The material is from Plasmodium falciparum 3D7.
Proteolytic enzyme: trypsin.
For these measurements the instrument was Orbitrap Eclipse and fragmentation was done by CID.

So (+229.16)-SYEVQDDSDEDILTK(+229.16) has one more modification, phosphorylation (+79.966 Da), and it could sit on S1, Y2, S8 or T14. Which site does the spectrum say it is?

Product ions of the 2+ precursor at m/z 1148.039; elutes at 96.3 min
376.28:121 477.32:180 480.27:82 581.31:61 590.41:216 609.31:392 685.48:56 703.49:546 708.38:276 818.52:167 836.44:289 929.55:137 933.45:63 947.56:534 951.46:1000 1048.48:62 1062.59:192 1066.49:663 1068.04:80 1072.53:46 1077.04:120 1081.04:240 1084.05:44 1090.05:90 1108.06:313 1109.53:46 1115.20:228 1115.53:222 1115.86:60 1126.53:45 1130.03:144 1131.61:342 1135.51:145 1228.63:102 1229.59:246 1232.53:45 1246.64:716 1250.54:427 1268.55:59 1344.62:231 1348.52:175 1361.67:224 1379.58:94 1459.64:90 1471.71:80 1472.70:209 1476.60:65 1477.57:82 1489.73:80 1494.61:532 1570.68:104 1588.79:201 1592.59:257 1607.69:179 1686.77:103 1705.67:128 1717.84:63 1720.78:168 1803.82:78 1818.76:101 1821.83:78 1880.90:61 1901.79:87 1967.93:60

Evidence: b3 at 609.31, b6 at 951.46 and b7 at 1066.49. Fits S8. Does not fit Y2. ion(s): y4 at 703.49, y6 at 947.56 and b11 at 1592.59 | fits: S8 | does not fit: T14. S8 fits b3 at 609.31, b6 at 951.46 and b7 at 1066.49; the alternative, S1, fails to. The peptide is (+229.16)-SYEVQDDS(+79.97)DEDILTK(+229.16), with the modification on S8.

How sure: confident, 99%
Annotation:
376.28  y1 +K(+229.16)
477.32  y2 +T
590.41  y3 +L
703.49  y4 +I
818.52  y5 +D
947.56  y6 +E
1062.59  y7 +D
1229.59  y8 +S(+79.97)
1344.62  y9 +D
1459.64  y10 +D
1686.77  y12 +VQ
480.27  b2 +(+229.16)-SY
609.31  b3 +E
708.38  b4 +V
836.44  b5 +Q
951.46  b6 +D
1066.49  b7 +D
1348.52  b9 +S(+79.97)D
1477.57  b10 +E
1592.59  b11 +D
1705.67  b12 +I
1818.76  b13 +L
685.48  y4-H2O
929.55  y6-H2O
1131.61  y8-H3PO4
1246.64  y9-H3PO4
1361.67  y10-H3PO4
1489.73  y11-H3PO4
1570.68  y11-NH3
1588.79  y12-H3PO4
1717.84  y13-H3PO4
1880.90  y14-H3PO4
933.45  b6-H2O
1048.48  b7-H2O
1135.51  b8-H3PO4
1250.54  b9-H3PO4
1379.58  b10-H3PO4
1494.61  b11-H3PO4
1607.69  b12-H3PO4
1720.78  b13-H3PO4
1821.83  b14-H3PO4
1901.79  b14-H2O
581.31  a3